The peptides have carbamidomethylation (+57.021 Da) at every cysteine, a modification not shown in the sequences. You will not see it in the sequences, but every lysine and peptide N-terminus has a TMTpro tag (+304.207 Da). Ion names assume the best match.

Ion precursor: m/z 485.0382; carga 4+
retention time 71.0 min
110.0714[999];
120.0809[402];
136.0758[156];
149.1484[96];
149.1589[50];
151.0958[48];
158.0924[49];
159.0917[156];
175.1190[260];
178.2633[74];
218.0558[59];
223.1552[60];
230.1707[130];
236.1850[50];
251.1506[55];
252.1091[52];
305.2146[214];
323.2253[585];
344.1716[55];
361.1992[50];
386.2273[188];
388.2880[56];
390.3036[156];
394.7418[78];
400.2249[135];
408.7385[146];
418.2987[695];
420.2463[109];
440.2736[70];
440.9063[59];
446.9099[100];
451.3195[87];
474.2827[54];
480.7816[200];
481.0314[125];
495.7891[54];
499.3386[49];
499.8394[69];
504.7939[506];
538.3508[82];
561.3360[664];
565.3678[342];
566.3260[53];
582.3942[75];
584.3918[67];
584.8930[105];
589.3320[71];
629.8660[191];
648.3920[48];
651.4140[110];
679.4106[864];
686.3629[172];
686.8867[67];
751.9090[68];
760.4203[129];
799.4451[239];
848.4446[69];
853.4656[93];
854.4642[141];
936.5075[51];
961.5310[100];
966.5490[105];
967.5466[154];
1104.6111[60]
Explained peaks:
m/z 451.3195: y1 +K
m/z 504.7939: y5++
m/z 561.3360: y6++ +L
m/z 629.8660: y7++ +H
m/z 420.2463: y7+++
m/z 565.3678: b2 +FL
m/z 679.4106: b3 +N
m/z 408.7385: b4++ +H
m/z 686.8867: b8++
m/z 495.7891: y5-H2O++
m/z 799.4451: b4-NH3
m/z 400.2249: b4-NH3++
m/z 651.4140: a3
m/z 480.7816: precursor-NH3++++
m/z 223.1552: internal HL-CO
m/z 251.1506: internal HL
m/z 252.1091: internal NH
m/z 110.0714: H immonium
m/z 120.0809: F immonium
m/z 159.0917: W immonium
m/z 305.2146: tag ion
m/z 481.0314: precursor-NH3++++ M+1
Likeliest peptide: FLNHLWTRNK
Reliability: fairly high
Could also be: LFNHLWTRNK (very low)
These differ by one swap of neighbours.
Modifications: only the fixed ones
Theoretical neutral mass: 1936.1292 Da
Error: -2.9 ppm
Share of listed intensity explained: 54%
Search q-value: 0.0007
From protein: Ferritin (Ftdc2, Q8BU47)
Measured neutral mass: 1936.124 Da
Order not fixed by the main ion series: F1-L2, W6-R8

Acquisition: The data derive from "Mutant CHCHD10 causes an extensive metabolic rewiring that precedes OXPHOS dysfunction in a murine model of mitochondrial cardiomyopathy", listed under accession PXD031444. Sampled organism(s): Mus musculus. Experimental condition: material: heart. The sample was digested using trypsin. Fragmentation by HCD; spectra measured on Orbitrap Fusion Lumos.